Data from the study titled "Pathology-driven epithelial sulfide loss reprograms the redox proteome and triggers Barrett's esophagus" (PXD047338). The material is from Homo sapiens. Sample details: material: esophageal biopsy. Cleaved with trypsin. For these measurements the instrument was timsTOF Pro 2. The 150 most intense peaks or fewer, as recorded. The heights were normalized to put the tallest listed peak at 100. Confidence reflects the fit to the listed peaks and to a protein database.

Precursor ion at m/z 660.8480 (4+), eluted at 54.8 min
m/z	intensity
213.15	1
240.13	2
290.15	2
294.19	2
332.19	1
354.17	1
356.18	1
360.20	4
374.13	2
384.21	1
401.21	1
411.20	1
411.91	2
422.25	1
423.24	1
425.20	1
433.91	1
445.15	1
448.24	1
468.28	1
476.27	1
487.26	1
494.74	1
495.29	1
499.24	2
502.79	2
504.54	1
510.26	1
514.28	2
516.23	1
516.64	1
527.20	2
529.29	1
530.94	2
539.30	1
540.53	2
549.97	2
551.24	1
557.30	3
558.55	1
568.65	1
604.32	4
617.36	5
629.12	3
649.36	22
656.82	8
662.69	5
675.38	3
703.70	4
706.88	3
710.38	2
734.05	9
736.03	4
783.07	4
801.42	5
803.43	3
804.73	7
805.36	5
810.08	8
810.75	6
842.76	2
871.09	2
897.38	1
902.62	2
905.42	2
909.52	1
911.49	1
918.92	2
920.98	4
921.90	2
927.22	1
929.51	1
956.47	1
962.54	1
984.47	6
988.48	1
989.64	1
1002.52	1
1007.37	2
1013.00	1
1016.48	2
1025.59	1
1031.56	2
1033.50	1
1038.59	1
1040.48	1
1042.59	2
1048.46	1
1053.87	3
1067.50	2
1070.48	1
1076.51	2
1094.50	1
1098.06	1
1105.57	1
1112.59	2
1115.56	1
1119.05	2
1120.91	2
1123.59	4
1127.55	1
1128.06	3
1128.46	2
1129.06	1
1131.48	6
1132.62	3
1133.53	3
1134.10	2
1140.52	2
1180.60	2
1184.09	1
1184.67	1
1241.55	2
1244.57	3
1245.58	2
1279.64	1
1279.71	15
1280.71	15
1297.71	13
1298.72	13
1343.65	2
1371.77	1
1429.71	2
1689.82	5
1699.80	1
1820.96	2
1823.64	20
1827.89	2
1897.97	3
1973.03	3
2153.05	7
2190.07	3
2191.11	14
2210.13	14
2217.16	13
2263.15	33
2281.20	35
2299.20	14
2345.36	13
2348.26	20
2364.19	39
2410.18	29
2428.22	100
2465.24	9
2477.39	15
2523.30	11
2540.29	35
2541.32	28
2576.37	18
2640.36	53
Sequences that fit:
1) VLM[Oxidation]ATNRPDTLDPALM[Oxidation]RPGRLDR - 90%
Modified residues: oxidation on M3 and oxidation on M16
Molecular formula: C110H190N36O35S2
Monoisotopic mass: 2639.3636 Da
Intensity explained: 45%
Bond coverage: 9 of 22
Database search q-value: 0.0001
Protein: 26S proteasome regulatory subunit 7 (PSMC2, P35998)
Measured neutral mass: 2639.363 Da
Annotated peaks: y2 290.15; y11 1297.71; y11^2 649.36; y12^2 706.88; y18^3 703.70; y19 2210.13; y19^2 1105.57; y20 2281.20; y21 2428.22; y21^3 810.08; b3 360.20; b10 1115.56; b12 1343.65; b18^2 1013.00; y9-NH3 1112.59; y11-H2O 1279.71; y11-CH4SO^2 617.36; y16-H2O 1820.96; y20-H2O 2263.15; y21-H2O 2410.18; y22-H2O 2523.30; b5-H2O 514.28; b9-NH3^2 499.24; precursor 2640.36; y11-H2O+i 1280.71; y11+i 1298.72